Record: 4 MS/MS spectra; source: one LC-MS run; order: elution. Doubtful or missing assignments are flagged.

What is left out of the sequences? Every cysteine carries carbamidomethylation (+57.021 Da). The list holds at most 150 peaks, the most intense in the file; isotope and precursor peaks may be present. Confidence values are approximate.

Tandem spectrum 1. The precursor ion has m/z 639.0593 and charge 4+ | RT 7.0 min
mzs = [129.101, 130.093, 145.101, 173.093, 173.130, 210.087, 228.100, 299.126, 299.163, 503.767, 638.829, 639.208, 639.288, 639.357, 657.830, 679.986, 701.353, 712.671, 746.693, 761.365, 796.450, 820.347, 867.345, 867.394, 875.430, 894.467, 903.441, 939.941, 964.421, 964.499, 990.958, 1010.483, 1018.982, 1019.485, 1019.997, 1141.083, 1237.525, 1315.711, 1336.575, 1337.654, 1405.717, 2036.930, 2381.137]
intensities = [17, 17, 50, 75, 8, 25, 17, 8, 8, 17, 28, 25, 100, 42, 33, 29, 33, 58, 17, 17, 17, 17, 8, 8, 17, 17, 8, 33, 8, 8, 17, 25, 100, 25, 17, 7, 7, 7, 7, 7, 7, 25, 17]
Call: TAGSTVGTETNGYKEPTSAHTTGASK
Confidence in the match: 90%
Alternatives: -
Bonds covered: 7 of 25
Peak labels:
| m/z | ion |
|---|---|
| 129.101 | y1-18 |
| 173.093 | b2 |
| 657.830 | y13(2+) |
| 701.353 | y7 |
| 712.671 | y21(3+) |
| 875.430 | y17(2+) |
| 939.941 | y18(2+) |
| 1010.483 | y20-17(2+) |
| 1018.982 | y20(2+) |
| 1019.485 | y20(2+)+i |
| 2036.930 | y20 |
| 2381.137 | y24 |

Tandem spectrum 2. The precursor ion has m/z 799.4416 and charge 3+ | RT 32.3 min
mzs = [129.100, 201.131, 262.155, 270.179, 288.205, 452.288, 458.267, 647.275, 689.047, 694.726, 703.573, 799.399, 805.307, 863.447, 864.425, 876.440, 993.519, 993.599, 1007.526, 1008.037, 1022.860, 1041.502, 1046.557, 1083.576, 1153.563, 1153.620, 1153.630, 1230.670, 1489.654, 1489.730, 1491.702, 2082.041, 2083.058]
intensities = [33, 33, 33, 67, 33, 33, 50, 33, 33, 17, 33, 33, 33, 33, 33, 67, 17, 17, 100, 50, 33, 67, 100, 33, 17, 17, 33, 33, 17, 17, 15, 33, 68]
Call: GVLIPETKQEALAGLDEIMIQK
Confidence in the match: 60%
Alternatives: -
Peak labels:
| m/z | ion |
|---|---|
| 129.100 | a2 |
| 270.179 | b3 |
| 876.440 | y7 |
| 1007.526 | y18(2+) |
| 1046.557 | y9 |
| 1230.670 | y11 |

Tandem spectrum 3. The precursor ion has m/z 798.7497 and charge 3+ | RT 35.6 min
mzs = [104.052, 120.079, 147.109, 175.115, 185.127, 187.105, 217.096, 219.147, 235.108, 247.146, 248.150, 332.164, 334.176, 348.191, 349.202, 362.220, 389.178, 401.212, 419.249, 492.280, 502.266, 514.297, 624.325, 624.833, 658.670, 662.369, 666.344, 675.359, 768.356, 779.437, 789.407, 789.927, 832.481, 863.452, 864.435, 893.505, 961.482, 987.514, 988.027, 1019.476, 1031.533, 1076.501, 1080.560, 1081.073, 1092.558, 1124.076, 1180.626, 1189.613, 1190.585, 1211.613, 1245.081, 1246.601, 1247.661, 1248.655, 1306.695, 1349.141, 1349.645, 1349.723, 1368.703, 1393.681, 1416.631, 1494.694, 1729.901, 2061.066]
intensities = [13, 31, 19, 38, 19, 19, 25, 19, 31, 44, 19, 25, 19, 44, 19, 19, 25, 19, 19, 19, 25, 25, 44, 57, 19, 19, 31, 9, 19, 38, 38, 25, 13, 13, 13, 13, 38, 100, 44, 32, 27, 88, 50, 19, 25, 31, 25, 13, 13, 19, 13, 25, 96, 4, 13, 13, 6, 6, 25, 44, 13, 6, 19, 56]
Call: FSVSPFTFLSTGGSFGATALGSKK
Confidence in the match: 90%
Alternatives: -
Bonds covered: 9 of 23
Peak labels:
| m/z | ion |
|---|---|
| 120.079 | immonium F |
| 147.109 | y1 |
| 217.096 | b2-18 |
| 235.108 | b2 |
| 334.176 | b3 |
| 348.191 | int FLS |
| 832.481 | y9 |
| 987.514 | y20(2+) |
| 1080.560 | y22(2+) |
| 1124.076 | y23(2+) |
| 1180.626 | y13 |
| 1368.703 | y15 |
| 1729.901 | y18 |
| 2061.066 | y21 |

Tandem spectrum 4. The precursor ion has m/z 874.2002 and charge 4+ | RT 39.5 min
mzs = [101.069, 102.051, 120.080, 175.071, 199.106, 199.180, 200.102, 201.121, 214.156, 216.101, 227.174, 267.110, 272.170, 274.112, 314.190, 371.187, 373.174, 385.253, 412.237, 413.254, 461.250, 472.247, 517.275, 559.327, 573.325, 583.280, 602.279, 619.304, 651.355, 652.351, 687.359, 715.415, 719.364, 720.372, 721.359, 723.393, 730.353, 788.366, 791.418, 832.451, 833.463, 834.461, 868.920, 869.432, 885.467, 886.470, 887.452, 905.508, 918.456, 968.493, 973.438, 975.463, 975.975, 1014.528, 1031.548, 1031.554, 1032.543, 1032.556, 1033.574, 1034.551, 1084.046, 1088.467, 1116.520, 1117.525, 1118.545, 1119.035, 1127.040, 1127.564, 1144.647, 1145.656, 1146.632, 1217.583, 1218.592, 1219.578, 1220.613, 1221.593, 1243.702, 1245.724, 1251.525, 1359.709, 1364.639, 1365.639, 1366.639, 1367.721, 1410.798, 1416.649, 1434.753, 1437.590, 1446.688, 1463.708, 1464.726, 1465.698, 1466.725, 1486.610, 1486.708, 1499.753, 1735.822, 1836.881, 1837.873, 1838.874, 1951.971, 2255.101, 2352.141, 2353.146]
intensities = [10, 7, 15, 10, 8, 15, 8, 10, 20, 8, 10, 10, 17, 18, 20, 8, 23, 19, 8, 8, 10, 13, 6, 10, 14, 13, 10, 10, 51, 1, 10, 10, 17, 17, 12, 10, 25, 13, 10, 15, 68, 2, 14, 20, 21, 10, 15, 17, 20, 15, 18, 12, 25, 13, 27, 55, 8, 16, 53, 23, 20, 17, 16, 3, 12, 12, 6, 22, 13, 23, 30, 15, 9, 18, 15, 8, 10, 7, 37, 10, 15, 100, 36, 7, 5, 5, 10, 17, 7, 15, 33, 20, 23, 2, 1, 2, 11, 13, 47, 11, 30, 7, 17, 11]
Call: FTNKDIIAQIVSSQITGDVVFTCAYAHELPR
Confidence in the match: 90%
Alternatives: -
Bonds covered: 14 of 30
Peak labels:
| m/z | ion |
|---|---|
| 120.080 | immonium F |
| 272.170 | y2 |
| 373.174 | int TGDV |
| 385.253 | y3 |
| 651.355 | y5 |
| 719.364 | b6 |
| 832.451 | b7 |
| 885.467 | y7 |
| 886.470 | y7+i |
| 918.456 | y16(2+) |
| 1014.528 | b9-17 |
| 1031.554 | b9 |
| 1032.556 | b9+i |
| 1116.520 | y9 |
| 1117.525 | y9+i |
| 1144.647 | b10 |
| 1217.583 | y10 |
| 1218.592 | y10+i |
| 1243.702 | b11 |
| 1364.639 | y11 |
| 1446.688 | y12-17 |
| 1463.708 | y12 |

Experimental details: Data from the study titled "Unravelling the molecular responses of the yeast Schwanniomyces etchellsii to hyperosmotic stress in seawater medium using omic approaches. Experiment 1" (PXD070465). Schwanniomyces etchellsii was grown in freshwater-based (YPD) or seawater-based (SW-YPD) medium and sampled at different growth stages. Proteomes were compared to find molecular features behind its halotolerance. Cells lysed, protein cleaned on 1D SDS-PAGE gel, trypsin digestion; nanoLC C18, 45 min gradient, TripleTOF 6600plus in SWATH mode, spectral library from gel slices. Recorded for this sample: organism: Schwanniomyces etchellsii; strain: CECT 11406; material: yeast cells. The proteins were cleaved with trypsin. The instrument in this experiment was TripleTOF 6600+.